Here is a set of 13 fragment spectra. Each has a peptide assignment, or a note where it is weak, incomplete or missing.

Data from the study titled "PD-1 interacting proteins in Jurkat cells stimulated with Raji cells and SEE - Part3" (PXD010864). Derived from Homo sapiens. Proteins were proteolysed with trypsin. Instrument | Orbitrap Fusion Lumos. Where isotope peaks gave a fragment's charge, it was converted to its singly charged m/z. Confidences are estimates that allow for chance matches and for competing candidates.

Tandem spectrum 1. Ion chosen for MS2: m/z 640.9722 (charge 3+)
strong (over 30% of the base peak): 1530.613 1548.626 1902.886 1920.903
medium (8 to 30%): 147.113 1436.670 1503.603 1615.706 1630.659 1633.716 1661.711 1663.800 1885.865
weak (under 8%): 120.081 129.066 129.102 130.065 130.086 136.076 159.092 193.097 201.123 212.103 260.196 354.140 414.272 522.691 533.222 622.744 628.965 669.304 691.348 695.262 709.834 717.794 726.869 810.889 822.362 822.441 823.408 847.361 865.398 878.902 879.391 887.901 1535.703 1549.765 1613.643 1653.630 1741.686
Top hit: EQNIVFNAETYSNLIK plus a calcium ion in place of two protons (+37.947 Da), site not determined
Confidence: 40%
Peak annotations: 147.113 = y1 | 260.196 = y2 | 669.304 = y11++ | 1436.670 = y12 | 1549.765 = y13 | 1663.800 = y14 | 1548.626 = b13 | 1661.711 = b14 | 129.102 = y1-H2O | 130.086 = y1-NH3 | 709.834 = y12-H2O++ | 354.140 = b3-H2O | 1530.613 = b13-H2O | 1633.716 = a14 | 1920.903 = prec | 120.081 = imm. F | 136.076 = imm. Y

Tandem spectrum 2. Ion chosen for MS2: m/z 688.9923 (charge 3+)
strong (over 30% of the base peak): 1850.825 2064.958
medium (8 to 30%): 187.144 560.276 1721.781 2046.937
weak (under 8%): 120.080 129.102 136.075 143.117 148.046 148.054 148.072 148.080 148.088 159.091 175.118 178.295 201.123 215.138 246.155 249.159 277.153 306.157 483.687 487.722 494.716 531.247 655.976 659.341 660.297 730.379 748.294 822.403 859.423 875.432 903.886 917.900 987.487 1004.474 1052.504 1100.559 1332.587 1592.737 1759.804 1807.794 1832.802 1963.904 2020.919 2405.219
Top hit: TLEEEAKTHEAQIQEMR plus a sodium ion in place of a proton (+21.982 Da), site not determined
Confidence: 90%
Peak annotations: 175.118 = y1 | 306.157 = y2 | 875.432 = y7 | 1004.474 = y8 | 1592.737 = y13 | 1721.781 = y14 | 1850.825 = y15 | 1963.904 = y16 | 215.138 = b2 | 531.247 = b9++ | 1759.804 = b15 | 1832.802 = y15-H2O | 187.144 = a2 | 2064.958 = prec

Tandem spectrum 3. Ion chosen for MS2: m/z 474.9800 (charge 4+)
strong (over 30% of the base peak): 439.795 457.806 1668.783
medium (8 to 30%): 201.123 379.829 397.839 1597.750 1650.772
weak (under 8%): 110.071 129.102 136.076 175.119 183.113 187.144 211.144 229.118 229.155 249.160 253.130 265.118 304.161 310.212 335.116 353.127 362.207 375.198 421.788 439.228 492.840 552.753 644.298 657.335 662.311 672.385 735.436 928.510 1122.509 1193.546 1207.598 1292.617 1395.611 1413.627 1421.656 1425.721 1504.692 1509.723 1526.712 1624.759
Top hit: DLAALGDKVNSLGETAER with a calcium ion in place of two protons (+37.947 Da) (unlocalised)
Confidence: 90%
Peak annotations: 175.119 = y1 | 304.161 = y2 | 375.198 = y3 | 662.311 = y6 | 1413.627 = y13 | 1526.712 = y14 | 1597.750 = y15 | 1668.783 = y16 | 229.118 = b2 | 1122.509 = b11 | 1292.617 = b13 | 1421.656 = b14 | 644.298 = y6-H2O | 1395.611 = y13-H2O | 1650.772 = y16-H2O | 552.753 = b11-H2O++ | 1504.692 = b15-H2O | 201.123 = a2

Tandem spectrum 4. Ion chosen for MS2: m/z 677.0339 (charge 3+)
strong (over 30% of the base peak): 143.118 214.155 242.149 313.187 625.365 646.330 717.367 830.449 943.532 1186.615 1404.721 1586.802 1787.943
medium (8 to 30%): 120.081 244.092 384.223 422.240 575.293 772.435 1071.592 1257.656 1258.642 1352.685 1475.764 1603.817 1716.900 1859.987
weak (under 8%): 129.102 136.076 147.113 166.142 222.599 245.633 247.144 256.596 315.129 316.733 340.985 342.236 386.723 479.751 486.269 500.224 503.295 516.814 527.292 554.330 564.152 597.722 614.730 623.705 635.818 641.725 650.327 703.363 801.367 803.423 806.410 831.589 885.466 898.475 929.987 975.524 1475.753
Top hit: (+57.02)-IAALQAFADQLIAAGHYAK
Confidence: 85%
Peak annotations: 147.113 = y1 | 575.293 = y5 | 646.330 = y6 | 717.367 = y7 | 830.449 = y8 | 943.532 = y9 | 1071.592 = y10 | 1186.615 = y11 | 1257.656 = y12 | 1404.721 = y13 | 1475.764 = y14 | 1603.817 = y15 | 1716.900 = y16 | 1787.943 = y17 | 929.987 = y18++ | 242.149 = b2 | 313.187 = b3 | 554.330 = b5 | 625.365 = b6 | 772.435 = b7 | 129.102 = y1-H2O | 1586.802 = y15-NH3 | 885.466 = y17-H2O++ | 143.118 = a1 | 214.155 = a2 | 244.092 = int DQ | 315.129 = int ADQ | 384.223 = int AALQ | 120.081 = imm. F | 136.076 = imm. Y

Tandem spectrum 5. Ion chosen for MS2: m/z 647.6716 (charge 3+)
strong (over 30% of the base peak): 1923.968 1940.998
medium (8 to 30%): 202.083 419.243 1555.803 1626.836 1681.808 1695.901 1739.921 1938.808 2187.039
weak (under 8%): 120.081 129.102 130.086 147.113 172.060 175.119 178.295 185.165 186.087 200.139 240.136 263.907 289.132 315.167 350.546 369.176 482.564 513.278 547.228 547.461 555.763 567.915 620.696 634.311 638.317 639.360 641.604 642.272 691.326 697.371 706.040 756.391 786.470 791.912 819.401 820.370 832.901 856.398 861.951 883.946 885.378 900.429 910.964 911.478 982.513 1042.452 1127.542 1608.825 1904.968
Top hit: SNLAYDIVQLPTGLTGIK, carrying a calcium ion in place of two protons (+37.947 Da) at an undetermined site
Confidence: 40%
Peak annotations: 147.113 = y1 | 786.470 = y8 | 1555.803 = y14 | 1626.836 = y15 | 1739.921 = y16 | 202.083 = b2 | 315.167 = b3 | 1042.452 = b9 | 1681.808 = b16 | 129.102 = y1-H2O | 130.086 = y1-NH3 | 1608.825 = y15-H2O | 861.951 = y16-NH3++ | 369.176 = b4-NH3 | 1940.998 = prec

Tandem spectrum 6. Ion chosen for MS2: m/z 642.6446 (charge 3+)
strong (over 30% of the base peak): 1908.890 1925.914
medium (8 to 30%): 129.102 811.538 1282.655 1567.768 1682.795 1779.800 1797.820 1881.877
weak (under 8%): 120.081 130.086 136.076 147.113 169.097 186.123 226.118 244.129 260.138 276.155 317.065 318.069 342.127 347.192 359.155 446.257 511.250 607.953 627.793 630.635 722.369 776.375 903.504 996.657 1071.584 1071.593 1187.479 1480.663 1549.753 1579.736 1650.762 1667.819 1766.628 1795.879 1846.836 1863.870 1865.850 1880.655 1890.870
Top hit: none found

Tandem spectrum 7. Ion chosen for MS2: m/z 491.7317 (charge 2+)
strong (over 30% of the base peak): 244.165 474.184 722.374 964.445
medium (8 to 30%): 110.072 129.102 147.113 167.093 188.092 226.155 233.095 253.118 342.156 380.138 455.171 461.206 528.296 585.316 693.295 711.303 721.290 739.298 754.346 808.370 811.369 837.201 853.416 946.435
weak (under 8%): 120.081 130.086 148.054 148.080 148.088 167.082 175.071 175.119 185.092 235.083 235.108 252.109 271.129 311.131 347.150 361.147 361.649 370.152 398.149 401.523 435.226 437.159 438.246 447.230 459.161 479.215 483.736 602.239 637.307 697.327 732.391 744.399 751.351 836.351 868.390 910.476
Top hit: EMHFH(+57.02)PK
Confidence: 70%
Peak annotations: 147.113 = y1 | 244.165 = y2 | 438.246 = y3 | 585.316 = y4 | 722.374 = y5 | 853.416 = y6 | 398.149 = b3 | 739.298 = b5 | 370.152 = b5++ | 836.351 = b6 | 129.102 = y1-H2O | 130.086 = y1-NH3 | 226.155 = y2-H2O | 380.138 = b3-H2O | 721.290 = b5-H2O | 361.147 = b5-H2O++ | 233.095 = a2 | 711.303 = a5 | 479.215 = int HFH(+57.02) | 110.072 = imm. H | 120.081 = imm. F

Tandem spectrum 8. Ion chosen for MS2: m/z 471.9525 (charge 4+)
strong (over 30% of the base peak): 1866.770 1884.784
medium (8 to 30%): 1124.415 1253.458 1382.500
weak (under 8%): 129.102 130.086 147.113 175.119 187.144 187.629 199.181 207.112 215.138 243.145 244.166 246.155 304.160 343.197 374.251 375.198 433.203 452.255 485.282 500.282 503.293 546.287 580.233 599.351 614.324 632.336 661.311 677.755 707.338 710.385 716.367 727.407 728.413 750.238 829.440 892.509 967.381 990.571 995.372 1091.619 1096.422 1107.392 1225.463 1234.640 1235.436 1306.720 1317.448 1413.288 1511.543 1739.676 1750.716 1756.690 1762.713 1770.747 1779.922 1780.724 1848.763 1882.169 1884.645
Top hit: NSLQEQQEEEEEARK with a calcium ion in place of two protons (+37.947 Da) (unlocalised)
Confidence: 90%
Peak annotations: 147.113 = y1 | 374.251 = y3 | 187.629 = y3++ | 503.293 = y4 | 632.336 = y5 | 1770.747 = y14 | 995.372 = b8 | 1124.415 = b9 | 1253.458 = b10 | 1382.500 = b11 | 1511.543 = b12 | 129.102 = y1-H2O | 130.086 = y1-NH3 | 485.282 = y4-H2O | 243.145 = y4-H2O++ | 614.324 = y5-H2O | 1107.392 = b9-NH3 | 1235.436 = b10-H2O | 967.381 = a8 | 1096.422 = a9 | 1225.463 = a10 | 1884.784 = prec

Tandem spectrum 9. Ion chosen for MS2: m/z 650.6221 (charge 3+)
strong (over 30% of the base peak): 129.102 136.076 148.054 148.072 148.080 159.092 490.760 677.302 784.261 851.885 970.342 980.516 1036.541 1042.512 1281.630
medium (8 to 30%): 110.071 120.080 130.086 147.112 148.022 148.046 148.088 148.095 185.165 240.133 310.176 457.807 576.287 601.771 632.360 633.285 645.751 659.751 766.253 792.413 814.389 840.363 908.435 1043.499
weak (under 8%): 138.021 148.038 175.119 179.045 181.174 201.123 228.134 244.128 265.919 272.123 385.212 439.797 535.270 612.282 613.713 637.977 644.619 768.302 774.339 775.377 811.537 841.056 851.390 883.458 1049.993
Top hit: M(+15.99)TC(+57.02)EYT(-18.01)WPNHLLGSDK
Confidence: 20%
Could also be: M(+15.99)TC(+57.02)E(-18.01)YTWPNHLLGSDK 15%
Peak annotations (best match): 147.112 = y1 | 632.360 = y6 | 385.212 = y7++ | 883.458 = y8 | 980.516 = y9 | 490.760 = y9++ | 851.390 = y14++ | 784.261 = b6 | 970.342 = b7 | 659.751 = b10++ | 129.102 = y1-H2O | 130.086 = y1-NH3 | 244.128 = y2-H2O | 766.253 = b6-H2O | 644.619 = prec-H2O+++ | 110.071 = imm. H | 136.076 = imm. Y | 159.092 = imm. W

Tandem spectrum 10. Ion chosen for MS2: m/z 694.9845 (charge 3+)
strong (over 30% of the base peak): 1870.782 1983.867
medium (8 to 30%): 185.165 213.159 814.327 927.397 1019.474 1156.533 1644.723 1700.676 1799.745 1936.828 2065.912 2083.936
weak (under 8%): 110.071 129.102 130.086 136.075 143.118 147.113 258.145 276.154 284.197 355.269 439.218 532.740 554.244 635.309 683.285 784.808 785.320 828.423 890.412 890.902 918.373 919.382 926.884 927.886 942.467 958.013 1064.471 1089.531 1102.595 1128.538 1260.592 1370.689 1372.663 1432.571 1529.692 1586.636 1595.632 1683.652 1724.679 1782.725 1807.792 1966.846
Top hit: VLAVNQENEHLMEDYEK and a sodium ion in place of a proton (+21.982 Da), position not fixed by the fragments
Confidence: 90%
Peak annotations: 147.113 = y1 | 276.154 = y2 | 439.218 = y3 | 554.244 = y4 | 683.285 = y5 | 814.327 = y6 | 1064.471 = y8 | 532.740 = y8++ | 1586.636 = y12 | 1700.676 = y13 | 1799.745 = y14 | 1870.782 = y15 | 1983.867 = y16 | 213.159 = b2 | 284.197 = b3 | 1019.474 = b9 | 1156.533 = b10 | 635.309 = b11++ | 1529.692 = b13 | 1644.723 = b14 | 1807.792 = b15 | 1936.828 = b16 | 129.102 = y1-H2O | 130.086 = y1-NH3 | 258.145 = y2-H2O | 1683.652 = y13-NH3 | 1782.725 = y14-NH3 | 926.884 = y15-H2O++ | 1966.846 = y16-NH3 | 185.165 = a2 | 1128.538 = a10 | 110.071 = imm. H | 136.075 = imm. Y

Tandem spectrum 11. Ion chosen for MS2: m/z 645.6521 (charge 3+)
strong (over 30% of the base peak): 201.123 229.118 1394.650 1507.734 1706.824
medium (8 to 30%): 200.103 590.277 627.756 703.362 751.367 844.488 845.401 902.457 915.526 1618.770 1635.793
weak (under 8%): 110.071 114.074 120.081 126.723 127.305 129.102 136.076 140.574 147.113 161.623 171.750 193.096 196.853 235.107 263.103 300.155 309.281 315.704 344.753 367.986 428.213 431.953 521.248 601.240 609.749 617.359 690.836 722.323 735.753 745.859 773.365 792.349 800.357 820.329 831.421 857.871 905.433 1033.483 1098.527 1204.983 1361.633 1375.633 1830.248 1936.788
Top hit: DLAQINDLQAQLEEANK plus a sodium ion in place of a proton (+21.982 Da), site not determined
Confidence: 90%
Peak annotations: 147.113 = y1 | 590.277 = y5 | 703.362 = y6 | 831.421 = y7 | 902.457 = y8 | 1394.650 = y12 | 1507.734 = y13 | 1635.793 = y14 | 1706.824 = y15 | 229.118 = b2 | 300.155 = b3 | 428.213 = b4 | 792.349 = b7 | 905.433 = b8 | 1033.483 = b9 | 129.102 = y1-H2O | 745.859 = y13-NH3++ | 1618.770 = y14-NH3 | 845.401 = y15-NH3++ | 201.123 = a2 | 200.103 = int AQ

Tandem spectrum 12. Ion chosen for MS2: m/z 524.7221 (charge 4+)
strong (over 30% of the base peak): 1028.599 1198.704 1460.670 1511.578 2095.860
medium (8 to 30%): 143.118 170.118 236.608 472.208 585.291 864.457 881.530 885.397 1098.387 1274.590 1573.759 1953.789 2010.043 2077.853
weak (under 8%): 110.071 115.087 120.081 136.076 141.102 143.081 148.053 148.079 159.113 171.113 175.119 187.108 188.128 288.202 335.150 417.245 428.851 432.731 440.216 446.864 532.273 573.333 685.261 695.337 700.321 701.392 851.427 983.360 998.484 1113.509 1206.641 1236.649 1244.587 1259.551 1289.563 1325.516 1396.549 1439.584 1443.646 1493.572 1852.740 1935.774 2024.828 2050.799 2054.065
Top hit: AATGEEVSAEDLGGADLHC(+57.02)R and a calcium ion in place of two protons (+37.947 Da), position not fixed by the fragments
Confidence: 90%
Peak annotations: 175.119 = y1 | 335.150 = y2 | 472.208 = y3 | 236.608 = y3++ | 585.291 = y4 | 700.321 = y5 | 885.397 = y8 | 998.484 = y9 | 1113.509 = y10 | 1852.740 = y17 | 1953.789 = y18 | 2024.828 = y19 | 143.081 = b2 | 983.360 = b10 | 1098.387 = b11 | 1325.516 = b14 | 1396.549 = b15 | 1511.578 = b16 | 1935.774 = y18-H2O | 1493.572 = b16-H2O | 115.087 = a2 | 2095.860 = prec | 110.071 = imm. H

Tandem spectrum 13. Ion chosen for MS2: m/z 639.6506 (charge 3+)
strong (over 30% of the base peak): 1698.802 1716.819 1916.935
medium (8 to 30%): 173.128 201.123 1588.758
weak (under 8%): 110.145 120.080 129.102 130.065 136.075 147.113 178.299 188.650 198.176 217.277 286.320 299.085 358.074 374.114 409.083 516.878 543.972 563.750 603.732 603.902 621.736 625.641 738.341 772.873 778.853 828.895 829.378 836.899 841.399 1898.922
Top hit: TVQLTSSELESTLETLK with a calcium ion in place of two protons (+37.947 Da); the site is not settled
Confidence: 40%
Peak annotations: 147.113 = y1 | 738.341 = y13++ | 1588.758 = y14 | 1716.819 = y15 | 201.123 = b2 | 129.102 = y1-H2O | 1698.802 = y15-H2O | 173.128 = a2 | 1916.935 = prec